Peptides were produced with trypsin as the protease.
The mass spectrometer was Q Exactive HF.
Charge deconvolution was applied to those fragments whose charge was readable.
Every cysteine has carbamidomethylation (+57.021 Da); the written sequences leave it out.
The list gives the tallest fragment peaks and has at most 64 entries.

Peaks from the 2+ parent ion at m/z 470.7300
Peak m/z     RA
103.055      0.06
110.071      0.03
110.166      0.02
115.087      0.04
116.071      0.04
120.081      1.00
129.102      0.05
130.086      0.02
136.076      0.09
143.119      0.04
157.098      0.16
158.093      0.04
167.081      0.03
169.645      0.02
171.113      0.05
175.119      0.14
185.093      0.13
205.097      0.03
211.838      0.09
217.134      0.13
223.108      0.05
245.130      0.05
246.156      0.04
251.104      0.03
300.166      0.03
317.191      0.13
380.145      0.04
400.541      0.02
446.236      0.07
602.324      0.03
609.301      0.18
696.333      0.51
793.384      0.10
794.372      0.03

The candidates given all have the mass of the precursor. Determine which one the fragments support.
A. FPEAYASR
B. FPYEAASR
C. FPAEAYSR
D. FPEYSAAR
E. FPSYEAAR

E, which is FPSYEAAR. Match counts for b and y ions: 4 for A, 4 for B, 4 for C, 6 for D and 8 for E.

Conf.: almost certain, 99%
Fragment ions: 175.119 y_1 | 246.156 y_2 | 317.191 y_3 | 446.236 y_4 | 609.301 y_5 | 696.333 y_6 | 793.384 y_7 | 245.130 b_2 | 158.093 y_1-NH3 | 300.166 y_3-NH3 | 217.134 a_2 | 157.098 int(PS-CO) | 167.081 int(PS-H2O) | 185.093 int(PS) | 223.108 int(SY-CO) | 251.104 int(SY) | 380.145 int(SYE) | 120.081 immonium F | 136.076 immonium Y